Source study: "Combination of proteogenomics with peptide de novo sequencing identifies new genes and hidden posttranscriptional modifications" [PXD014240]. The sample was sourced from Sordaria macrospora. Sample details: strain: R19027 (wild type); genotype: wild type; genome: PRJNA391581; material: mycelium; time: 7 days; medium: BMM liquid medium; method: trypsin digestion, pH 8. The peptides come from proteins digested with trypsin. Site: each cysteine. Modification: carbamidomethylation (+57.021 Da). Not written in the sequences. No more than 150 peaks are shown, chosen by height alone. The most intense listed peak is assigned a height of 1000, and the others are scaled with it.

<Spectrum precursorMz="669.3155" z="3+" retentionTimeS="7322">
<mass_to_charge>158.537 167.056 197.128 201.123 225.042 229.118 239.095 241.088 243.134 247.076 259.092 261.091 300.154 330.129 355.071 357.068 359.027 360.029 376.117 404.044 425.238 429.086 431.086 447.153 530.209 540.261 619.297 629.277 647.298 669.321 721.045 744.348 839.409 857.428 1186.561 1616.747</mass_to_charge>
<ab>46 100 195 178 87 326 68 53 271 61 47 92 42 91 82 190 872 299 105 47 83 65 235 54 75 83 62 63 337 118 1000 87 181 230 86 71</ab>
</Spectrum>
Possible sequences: {"VEVGDFPIVDDLADMEEI": 0.90}
Precursor mass error: +0.4 ppm
Backbone bonds with an ion: 6 of 17
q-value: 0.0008
Organism: Sordaria macrospora
Stretches of unproven order: V1-E2, V3-F6, V9-D11, L12-M15, E16-I18
Fragment assignments: a2 201.123 | b2 229.118 | y2-H2O 243.134 | internal DLA 300.154 | internal VDD 330.129 | internal DME 376.117 | internal PIVD 425.238 | internal ADME 447.153 | internal PIVDD 540.261 | b6-H2O 629.277 | b6 647.298 | b7 744.348 | b8-H2O 839.409 | b8 857.428 | b11 1186.561 | b15 1616.747